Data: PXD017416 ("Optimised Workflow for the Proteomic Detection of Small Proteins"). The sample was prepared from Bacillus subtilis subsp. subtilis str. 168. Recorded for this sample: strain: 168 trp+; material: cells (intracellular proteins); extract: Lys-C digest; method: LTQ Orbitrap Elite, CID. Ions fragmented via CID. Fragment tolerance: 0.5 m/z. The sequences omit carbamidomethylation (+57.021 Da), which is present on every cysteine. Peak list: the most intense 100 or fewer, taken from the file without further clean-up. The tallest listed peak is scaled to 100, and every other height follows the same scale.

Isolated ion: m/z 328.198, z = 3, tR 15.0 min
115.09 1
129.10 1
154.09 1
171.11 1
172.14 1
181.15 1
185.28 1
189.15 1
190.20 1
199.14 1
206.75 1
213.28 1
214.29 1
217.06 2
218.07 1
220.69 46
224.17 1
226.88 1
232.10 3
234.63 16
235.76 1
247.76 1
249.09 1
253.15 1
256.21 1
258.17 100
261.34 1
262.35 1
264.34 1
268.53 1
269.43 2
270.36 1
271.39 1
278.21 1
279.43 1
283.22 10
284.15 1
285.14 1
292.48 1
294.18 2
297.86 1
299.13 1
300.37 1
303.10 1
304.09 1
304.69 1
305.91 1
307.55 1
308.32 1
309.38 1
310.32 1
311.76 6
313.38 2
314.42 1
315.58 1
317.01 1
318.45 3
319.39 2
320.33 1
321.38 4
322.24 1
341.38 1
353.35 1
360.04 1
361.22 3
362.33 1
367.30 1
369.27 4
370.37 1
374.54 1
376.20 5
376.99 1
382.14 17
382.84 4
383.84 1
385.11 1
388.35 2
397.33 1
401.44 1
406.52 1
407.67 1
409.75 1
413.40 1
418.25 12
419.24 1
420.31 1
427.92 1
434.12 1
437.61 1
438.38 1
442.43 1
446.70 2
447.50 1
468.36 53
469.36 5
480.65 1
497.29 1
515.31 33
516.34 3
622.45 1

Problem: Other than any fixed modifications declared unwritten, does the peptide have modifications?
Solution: The answer is no.

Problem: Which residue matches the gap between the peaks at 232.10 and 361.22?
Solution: The residue matching the gap of 129.12 is glutamate (E), residue mass 129.04.

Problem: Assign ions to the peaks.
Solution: {"232.10": "y2", "361.22": "y3", "418.25": "y4", "515.31": "y5", "258.17": "y5++", "369.27": "b3", "468.36": "b4", "234.63": "b4++", "283.22": "b5++", "311.76": "b6++", "376.20": "b7++", "362.33": "y3 M+1", "370.37": "b3 M+1", "419.24": "y4 M+1", "469.36": "b4 M+1", "516.34": "y5 M+1"}

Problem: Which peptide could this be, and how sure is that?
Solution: VRLVPGEGR, probability 99%

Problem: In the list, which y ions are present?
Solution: y2, y3, y4 and y5.

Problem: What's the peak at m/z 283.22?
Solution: The ion b5++ accounts for m/z 283.22: the first 5 residues (VRLVP), charge 2+.

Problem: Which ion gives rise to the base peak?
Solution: m/z 258.17 represents y5++, namely the last 5 residues (PGEGR), charge 2+.

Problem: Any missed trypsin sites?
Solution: Cleavage did not occur after R2; the total is 1.